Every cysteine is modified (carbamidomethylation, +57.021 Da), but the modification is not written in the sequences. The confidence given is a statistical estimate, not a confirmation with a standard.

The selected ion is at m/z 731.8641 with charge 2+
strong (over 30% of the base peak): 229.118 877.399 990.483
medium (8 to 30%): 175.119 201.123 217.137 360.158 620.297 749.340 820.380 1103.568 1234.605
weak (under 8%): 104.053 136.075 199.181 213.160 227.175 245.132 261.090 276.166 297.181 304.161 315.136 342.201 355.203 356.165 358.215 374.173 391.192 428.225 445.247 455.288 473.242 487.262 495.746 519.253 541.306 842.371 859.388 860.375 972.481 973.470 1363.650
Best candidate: VEMLLGAETQSER
How sure: 99%
Molecular formula: C60H103N17O23S | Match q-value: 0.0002 | Neutral mass: 1461.714 Da | Order not shown by the fragments: none
Assigned peaks: 877.399: y8; 990.483: y9; 229.118: b2; 360.158: b3; 1103.568: y10; 820.380: y7; 1234.605: y11; 749.340: y6; 620.297: y5; 201.123: a2; 175.119: y1; 217.137: int ML-CO; 374.173: int EML; 473.242: b4; 245.132: int ML; 445.247: a4; 261.090: int EM; 860.375: y8-NH3; 104.053: M immonium; 391.192: y3; 356.165: int EML-H2O; 859.388: y8-H2O; 227.175: int LL; 358.215: int MLL; 199.181: int LL-CO; 519.253: y4; 972.481: y9-H2O; 1363.650: y12; 304.161: y2; 495.746: y9(2+)

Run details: Proteins were cut into peptides with trypsin. Note that the instrument was Orbitrap Fusion Lumos.